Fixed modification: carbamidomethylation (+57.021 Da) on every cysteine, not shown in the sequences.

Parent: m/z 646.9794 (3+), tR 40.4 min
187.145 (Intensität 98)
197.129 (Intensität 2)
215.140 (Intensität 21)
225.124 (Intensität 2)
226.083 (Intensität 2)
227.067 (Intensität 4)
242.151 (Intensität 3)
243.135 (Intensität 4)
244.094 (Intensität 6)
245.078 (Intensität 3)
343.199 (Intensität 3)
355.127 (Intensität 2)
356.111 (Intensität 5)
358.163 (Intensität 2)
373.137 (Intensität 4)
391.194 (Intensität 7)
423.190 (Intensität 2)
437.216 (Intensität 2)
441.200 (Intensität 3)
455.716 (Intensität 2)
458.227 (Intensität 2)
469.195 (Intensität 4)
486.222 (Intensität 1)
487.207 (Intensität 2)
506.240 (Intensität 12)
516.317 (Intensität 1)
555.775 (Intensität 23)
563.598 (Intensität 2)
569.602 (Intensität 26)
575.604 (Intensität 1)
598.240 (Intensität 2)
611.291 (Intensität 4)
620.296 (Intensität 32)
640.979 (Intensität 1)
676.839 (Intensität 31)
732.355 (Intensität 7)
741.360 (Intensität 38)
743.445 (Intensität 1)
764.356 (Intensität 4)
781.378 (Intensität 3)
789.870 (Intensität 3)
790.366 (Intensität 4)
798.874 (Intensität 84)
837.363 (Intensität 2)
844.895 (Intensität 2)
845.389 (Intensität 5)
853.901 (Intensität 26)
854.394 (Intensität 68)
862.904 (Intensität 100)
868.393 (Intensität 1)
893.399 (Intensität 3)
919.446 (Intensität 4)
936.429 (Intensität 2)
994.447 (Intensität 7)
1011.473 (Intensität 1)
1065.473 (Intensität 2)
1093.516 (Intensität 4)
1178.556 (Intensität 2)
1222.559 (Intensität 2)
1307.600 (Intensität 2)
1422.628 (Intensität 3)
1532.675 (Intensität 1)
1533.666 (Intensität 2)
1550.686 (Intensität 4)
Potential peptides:
1) TLQDELEVTEGMRFDR: 0.99
PTMs: none
Formula: C81H131N23O30S
Calculated monoisotopic mass: 1937.9153 Da
Share of listed intensity explained: 90%
Cleavages seen: 11 of 15
Protein: Mitochondrial heat shock protein 60-like protein (CTHT_0006080, G0RYB3)
Position in protein: 208-223
Precursor neutral mass: 1937.916 Da
Annotation:
187.145 (Intensität 98) <a2>
197.129 (Intensität 2) <b2-18>
215.140 (Intensität 21) <b2>
225.124 (Intensität 2) <int EL-18>
226.083 (Intensität 2) <?>
227.067 (Intensität 4) <int DE-18>
242.151 (Intensität 3) <int LQ>
243.135 (Intensität 4) <int EL>
244.094 (Intensität 6) <int QD>
245.078 (Intensität 3) <int DE>
343.199 (Intensität 3) <b3>
355.127 (Intensität 2) <int QDE-18>
356.111 (Intensität 5) <?>
358.163 (Intensität 2) <int DEL>
373.137 (Intensität 4) <int QDE>
391.194 (Intensität 7) <y6(2+)>
423.190 (Intensität 2) <?>
437.216 (Intensität 2) <y3>
441.200 (Intensität 3) <b4-17>
455.716 (Intensität 2) <y7(2+)>
458.227 (Intensität 2) <b4>
469.195 (Intensität 4) <?>
486.222 (Intensität 1) <int LQDE>
487.207 (Intensität 2) <int DELE>
506.240 (Intensität 12) <y8(2+)>
516.317 (Intensität 1) <?>
555.775 (Intensität 23) <y9(2+)>
563.598 (Intensität 2) <?>
569.602 (Intensität 26) <?>
575.604 (Intensität 1) <y14(3+)>
598.240 (Intensität 2) <?>
611.291 (Intensität 4) <y10-18(2+)>
620.296 (Intensität 32) <y10(2+)>
640.979 (Intensität 1) <prec-18(3+)>
676.839 (Intensität 31) <y11(2+)>
732.355 (Intensität 7) <y12-18(2+)>
741.360 (Intensität 38) <y12(2+)>
743.445 (Intensität 1) <?>
764.356 (Intensität 4) <y6-17>
781.378 (Intensität 3) <y6>
789.870 (Intensität 3) <y13-18(2+)>
790.366 (Intensität 4) <y13-17(2+)>
798.874 (Intensität 84) <y13(2+)>
837.363 (Intensität 2) <?>
844.895 (Intensität 2) <?>
845.389 (Intensität 5) <?>
853.901 (Intensität 26) <y14-18(2+)>
854.394 (Intensität 68) <y14-17(2+)>
862.904 (Intensität 100) <y14(2+)>
868.393 (Intensität 1) <?>
893.399 (Intensität 3) <y7-17>
919.446 (Intensität 4) <y15(2+)>
936.429 (Intensität 2) <?>
994.447 (Intensität 7) <y8-17>
1011.473 (Intensität 1) <y8>
1065.473 (Intensität 2) <?>
1093.516 (Intensität 4) <y9-17>
1178.556 (Intensität 2) <?>
1222.559 (Intensität 2) <y10-17>
1307.600 (Intensität 2) <?>
1422.628 (Intensität 3) <?>
1532.675 (Intensität 1) <?>
1533.666 (Intensität 2) <?>
1550.686 (Intensität 4) <?>

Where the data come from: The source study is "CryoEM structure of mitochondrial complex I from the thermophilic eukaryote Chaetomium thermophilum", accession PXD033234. Sample source (organism): Thermochaetoides thermophila. Sample conditions: material: purified mitochondrial complex I. Protease used: trypsin. The instrument in this experiment was Orbitrap Fusion Lumos; ions were fragmented by HCD.